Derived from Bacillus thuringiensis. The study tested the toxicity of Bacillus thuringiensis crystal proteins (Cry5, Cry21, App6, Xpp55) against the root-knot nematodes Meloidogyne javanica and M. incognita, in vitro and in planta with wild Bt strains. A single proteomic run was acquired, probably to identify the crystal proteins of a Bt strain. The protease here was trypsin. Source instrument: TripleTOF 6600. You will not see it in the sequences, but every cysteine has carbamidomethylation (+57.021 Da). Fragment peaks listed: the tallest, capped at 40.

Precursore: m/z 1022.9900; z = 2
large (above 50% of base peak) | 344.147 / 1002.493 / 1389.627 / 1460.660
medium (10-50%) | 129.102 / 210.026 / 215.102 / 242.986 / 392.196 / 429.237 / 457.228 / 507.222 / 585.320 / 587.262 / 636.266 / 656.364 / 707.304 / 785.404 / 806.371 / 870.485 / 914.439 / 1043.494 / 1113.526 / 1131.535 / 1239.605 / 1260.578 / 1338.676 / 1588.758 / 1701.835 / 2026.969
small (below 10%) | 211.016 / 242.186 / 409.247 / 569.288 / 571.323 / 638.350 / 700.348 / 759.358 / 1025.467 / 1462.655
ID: VDELKAEEEPVVAEDGGMK
Estimated confidence: secure
Formula: C86H141N21O34S
Calculated mass: 2043.9671 Da
Explained intensity: 86%
Bonds covered: 13 of 18
Observed mass: 2043.965 Da
Identified fragments: y1-H2O at 129.102 | b2 at 215.102 | int(LK) at 242.186 | b3 at 344.147 | y4 at 392.196 | a4 at 429.237 | b4 at 457.228 | y5 at 507.222 | b5 at 585.320 | y6 at 636.266 | b6-H2O at 638.350 | b6 at 656.364 | y7 at 707.304 | b7 at 785.404 | y8 at 806.371 | b8 at 914.439 | y10 at 1002.493 | b9-H2O at 1025.467 | b9 at 1043.494 | y11-H2O at 1113.526 | y11 at 1131.535 | b11 at 1239.605 | y12 at 1260.578 | b12 at 1338.676 | y13 at 1389.627 | y14 at 1460.660 | y15 at 1588.758 | y16 at 1701.835